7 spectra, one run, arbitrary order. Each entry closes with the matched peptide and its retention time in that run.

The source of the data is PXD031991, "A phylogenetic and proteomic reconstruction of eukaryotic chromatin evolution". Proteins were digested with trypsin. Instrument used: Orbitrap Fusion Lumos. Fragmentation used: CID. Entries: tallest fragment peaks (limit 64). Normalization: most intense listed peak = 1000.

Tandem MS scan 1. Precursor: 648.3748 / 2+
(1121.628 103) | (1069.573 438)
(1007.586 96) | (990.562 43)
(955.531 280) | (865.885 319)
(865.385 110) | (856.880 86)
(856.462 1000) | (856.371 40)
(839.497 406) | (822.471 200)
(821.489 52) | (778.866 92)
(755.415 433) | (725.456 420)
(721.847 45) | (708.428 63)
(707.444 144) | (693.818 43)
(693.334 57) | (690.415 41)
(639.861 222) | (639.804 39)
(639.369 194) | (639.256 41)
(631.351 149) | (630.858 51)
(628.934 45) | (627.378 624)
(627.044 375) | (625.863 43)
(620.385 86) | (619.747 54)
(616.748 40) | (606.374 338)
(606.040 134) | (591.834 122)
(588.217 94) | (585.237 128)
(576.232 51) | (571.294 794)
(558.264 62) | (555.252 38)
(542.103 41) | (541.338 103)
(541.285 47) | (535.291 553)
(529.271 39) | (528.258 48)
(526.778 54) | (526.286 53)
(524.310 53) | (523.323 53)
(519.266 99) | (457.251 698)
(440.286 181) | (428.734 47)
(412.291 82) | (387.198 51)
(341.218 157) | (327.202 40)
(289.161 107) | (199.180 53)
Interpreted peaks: 289.161: y2, 457.251: y4, 571.294: y5, 755.415: y6, 856.462: y7, 428.734: y7^2+, 955.531: y8, 1069.573: y9, 535.291: y9^2+, 591.834: y10^2+, 341.218: b3, 440.286: b4, 541.338: b5, 725.456: b6, 839.497: b7, 1007.586: b9, 1121.628: b10, 526.286: y9-H2O^2+, 526.778: y9-NH3^2+, 523.323: b5-H2O, 524.310: b5-NH3, 707.444: b6-H2O, 708.428: b6-NH3, 821.489: b7-H2O, 822.471: b7-NH3, 990.562: b9-NH3, 199.180: a2, 412.291: a4, 639.369: precursor-H2O^2+, 639.861: precursor-NH3^2+, 327.202: int LNV
Suggested sequence: ILNVTK(prop)NPANR (confidence 0.90)
RT (min): 35.4

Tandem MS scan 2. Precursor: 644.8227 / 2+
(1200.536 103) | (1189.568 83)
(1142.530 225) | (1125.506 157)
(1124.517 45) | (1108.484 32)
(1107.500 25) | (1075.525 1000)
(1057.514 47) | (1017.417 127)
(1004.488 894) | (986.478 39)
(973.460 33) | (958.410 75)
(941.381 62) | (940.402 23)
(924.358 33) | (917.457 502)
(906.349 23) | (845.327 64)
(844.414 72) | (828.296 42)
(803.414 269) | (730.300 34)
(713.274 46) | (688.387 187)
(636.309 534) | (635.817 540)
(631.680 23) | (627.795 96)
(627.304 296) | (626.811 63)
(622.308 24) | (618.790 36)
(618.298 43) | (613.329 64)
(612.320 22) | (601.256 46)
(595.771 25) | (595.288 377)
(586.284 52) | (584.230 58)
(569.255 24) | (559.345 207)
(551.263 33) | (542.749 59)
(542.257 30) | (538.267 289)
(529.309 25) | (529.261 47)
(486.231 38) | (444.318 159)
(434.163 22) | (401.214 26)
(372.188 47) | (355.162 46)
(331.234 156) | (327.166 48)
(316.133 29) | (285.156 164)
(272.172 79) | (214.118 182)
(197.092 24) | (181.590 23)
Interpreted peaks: 331.234: y2, 444.318: y3, 559.345: y4, 688.387: y5, 803.414: y6, 917.457: y7, 1004.488: y8, 1075.525: y9, 538.267: y9^2+, 1189.568: y10, 595.288: y10^2+, 214.118: b2, 285.156: b3, 372.188: b4, 486.231: b5, 601.256: b6, 730.300: b7, 845.327: b8, 958.410: b9, 1142.530: b10, 986.478: y8-H2O, 1057.514: y9-H2O, 529.261: y9-H2O^2+, 586.284: y10-H2O^2+, 197.092: b2-NH3, 355.162: b4-NH3, 584.230: b6-NH3, 713.274: b7-NH3, 828.296: b8-NH3, 940.402: b9-H2O, 941.381: b9-NH3, 1124.517: b10-H2O, 1125.506: b10-NH3, 635.817: precursor-H2O^2+, 636.309: precursor-NH3^2+
Suggested sequence: VNASNDEDLK(prop)K (confidence 0.85)
RT (min): 22.5

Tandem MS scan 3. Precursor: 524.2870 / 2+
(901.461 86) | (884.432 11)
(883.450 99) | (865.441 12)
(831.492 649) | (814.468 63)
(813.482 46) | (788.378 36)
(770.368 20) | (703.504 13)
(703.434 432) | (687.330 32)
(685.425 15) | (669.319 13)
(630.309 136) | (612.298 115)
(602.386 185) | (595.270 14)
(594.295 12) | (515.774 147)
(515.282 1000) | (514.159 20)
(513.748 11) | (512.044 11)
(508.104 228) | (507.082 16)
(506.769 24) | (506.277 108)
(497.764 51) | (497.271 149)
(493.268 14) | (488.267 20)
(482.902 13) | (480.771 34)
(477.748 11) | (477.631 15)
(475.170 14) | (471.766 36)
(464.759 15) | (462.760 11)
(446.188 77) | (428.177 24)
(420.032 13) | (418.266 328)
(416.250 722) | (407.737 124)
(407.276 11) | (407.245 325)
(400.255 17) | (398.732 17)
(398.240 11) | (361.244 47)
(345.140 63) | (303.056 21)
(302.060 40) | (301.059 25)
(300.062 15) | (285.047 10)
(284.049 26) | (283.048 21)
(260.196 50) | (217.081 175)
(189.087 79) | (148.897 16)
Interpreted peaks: 260.196: y2, 361.244: y3, 418.266: y4, 602.386: y5, 703.434: y6, 831.492: y7, 416.250: y7^2+, 480.771: y8^2+, 217.081: b2, 345.140: b3, 446.188: b4, 630.309: b5, 687.330: b6, 788.378: b7, 901.461: b8, 400.255: y4-H2O, 685.425: y6-H2O, 813.482: y7-H2O, 814.468: y7-NH3, 407.245: y7-H2O^2+, 407.737: y7-NH3^2+, 471.766: y8-H2O^2+, 428.177: b4-H2O, 612.298: b5-H2O, 669.319: b6-H2O, 770.368: b7-H2O, 883.450: b8-H2O, 884.432: b8-NH3, 189.087: a2, 515.282: precursor-H2O^2+, 515.774: precursor-NH3^2+
Suggested sequence: SEQTK(prop)GTLK (confidence 0.90)
RT (min): 16.5

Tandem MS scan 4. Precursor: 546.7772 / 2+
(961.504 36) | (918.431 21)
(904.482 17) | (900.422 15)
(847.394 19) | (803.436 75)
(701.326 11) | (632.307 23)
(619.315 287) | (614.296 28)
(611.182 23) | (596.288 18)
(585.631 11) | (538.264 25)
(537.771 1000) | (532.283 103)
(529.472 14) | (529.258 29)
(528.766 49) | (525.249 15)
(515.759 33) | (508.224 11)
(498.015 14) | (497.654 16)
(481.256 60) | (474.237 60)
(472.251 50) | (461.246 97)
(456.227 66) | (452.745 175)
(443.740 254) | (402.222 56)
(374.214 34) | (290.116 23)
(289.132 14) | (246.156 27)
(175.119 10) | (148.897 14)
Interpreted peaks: 175.119: y1, 246.156: y2, 374.214: y3, 461.246: y4, 532.283: y5, 619.315: y6, 803.436: y7, 402.222: y7^2+, 904.482: y8, 452.745: y8^2+, 961.504: y9, 481.256: y9^2+, 290.116: b3, 474.237: b4, 632.307: b6, 847.394: b8, 918.431: b9, 443.740: y8-H2O^2+, 472.251: y9-H2O^2+, 456.227: b4-H2O, 614.296: b6-H2O, 701.326: b7-H2O, 900.422: b9-H2O, 537.771: precursor-H2O^2+, 538.264: precursor-NH3^2+
Suggested sequence: MGTK(prop)SASQAR (confidence 0.90)
RT (min): 13.8

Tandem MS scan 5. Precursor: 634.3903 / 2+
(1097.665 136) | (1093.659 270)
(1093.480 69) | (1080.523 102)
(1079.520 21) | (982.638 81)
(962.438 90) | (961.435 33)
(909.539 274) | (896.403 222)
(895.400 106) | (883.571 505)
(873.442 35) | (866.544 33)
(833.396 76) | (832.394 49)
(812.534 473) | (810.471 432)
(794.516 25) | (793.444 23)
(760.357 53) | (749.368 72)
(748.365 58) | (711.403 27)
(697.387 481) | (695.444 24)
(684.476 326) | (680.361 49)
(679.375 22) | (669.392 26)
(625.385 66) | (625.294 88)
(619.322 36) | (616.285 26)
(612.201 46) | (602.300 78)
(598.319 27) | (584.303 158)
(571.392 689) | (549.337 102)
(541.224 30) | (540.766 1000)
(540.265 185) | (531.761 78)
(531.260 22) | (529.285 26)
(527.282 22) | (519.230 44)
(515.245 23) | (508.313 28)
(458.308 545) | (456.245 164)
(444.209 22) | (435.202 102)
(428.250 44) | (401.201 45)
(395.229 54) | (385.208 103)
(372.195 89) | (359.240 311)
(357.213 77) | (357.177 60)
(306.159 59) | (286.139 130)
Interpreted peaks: 359.240: y2, 458.308: y3, 571.392: y4, 684.476: y5, 812.534: y6, 883.571: y7, 982.638: y8, 1097.665: y9, 549.337: y9^2+, 286.139: b3, 385.208: b4, 456.245: b5, 584.303: b6, 697.387: b7, 810.471: b8, 909.539: b9, 1093.659: b10, 866.544: y7-NH3, 679.375: b7-H2O, 680.361: b7-NH3, 793.444: b8-NH3, 357.213: a4, 428.250: a5, 669.392: a7, 625.385: precursor-H2O^2+
Suggested sequence: AVDVAQIIVK(prop)R (confidence 0.90)
RT (min): 55.8

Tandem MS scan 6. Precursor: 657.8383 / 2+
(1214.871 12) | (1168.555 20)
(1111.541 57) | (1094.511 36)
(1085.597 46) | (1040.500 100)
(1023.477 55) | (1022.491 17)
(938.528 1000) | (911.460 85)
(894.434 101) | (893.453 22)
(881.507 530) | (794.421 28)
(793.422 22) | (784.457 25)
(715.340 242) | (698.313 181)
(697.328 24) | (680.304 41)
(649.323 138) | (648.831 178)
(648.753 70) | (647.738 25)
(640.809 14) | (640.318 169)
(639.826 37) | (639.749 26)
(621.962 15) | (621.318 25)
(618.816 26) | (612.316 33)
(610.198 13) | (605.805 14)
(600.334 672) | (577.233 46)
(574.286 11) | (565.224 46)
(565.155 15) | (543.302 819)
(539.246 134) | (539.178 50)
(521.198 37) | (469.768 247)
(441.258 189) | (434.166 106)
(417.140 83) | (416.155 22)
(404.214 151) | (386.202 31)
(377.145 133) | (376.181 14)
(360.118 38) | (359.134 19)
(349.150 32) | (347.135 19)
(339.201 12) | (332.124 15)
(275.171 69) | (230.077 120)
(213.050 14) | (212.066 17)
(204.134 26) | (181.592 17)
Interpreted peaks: 204.134: y2, 275.171: y3, 404.214: y4, 600.334: y6, 784.457: y7, 881.507: y8, 441.258: y8^2+, 938.528: y9, 469.768: y9^2+, 1085.597: y10, 543.302: y10^2+, 230.077: b2, 377.145: b3, 434.166: b4, 715.340: b6, 911.460: b8, 1040.500: b9, 1111.541: b10, 1168.555: b11, 386.202: y4-H2O, 212.066: b2-H2O, 213.050: b2-NH3, 359.134: b3-H2O, 360.118: b3-NH3, 416.155: b4-H2O, 417.140: b4-NH3, 697.328: b6-H2O, 698.313: b6-NH3, 893.453: b8-H2O, 894.434: b8-NH3, 1022.491: b9-H2O, 1023.477: b9-NH3, 1094.511: b10-NH3, 349.150: a3, 648.831: precursor-H2O^2+, 649.323: precursor-NH3^2+, 339.201: int GPK(prop)
Suggested sequence: DNFGPK(prop)PVEAGK (confidence 0.85)
RT (min): 39.3

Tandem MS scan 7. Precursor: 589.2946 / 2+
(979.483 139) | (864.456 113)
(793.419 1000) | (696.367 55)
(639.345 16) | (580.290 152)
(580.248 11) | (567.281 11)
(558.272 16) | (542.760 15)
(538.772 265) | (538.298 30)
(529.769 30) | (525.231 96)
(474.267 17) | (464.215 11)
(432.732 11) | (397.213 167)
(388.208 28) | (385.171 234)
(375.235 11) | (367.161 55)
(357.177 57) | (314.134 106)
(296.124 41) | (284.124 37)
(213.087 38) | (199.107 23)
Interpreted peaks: 375.235: y3, 538.298: y4, 639.345: y5, 696.367: y6, 793.419: y7, 397.213: y7^2+, 864.456: y8, 432.732: y8^2+, 979.483: y9, 538.772: y10^2+, 199.107: b2, 314.134: b3, 385.171: b4, 388.208: y7-H2O^2+, 529.769: y10-H2O^2+, 296.124: b3-H2O, 367.161: b4-H2O, 464.215: b5-H2O, 357.177: a4, 580.290: precursor-H2O^2+, 213.087: int PD, 284.124: int PDA
Suggested sequence: TPDAPGTYTVR (confidence 0.99)
RT (min): 25.4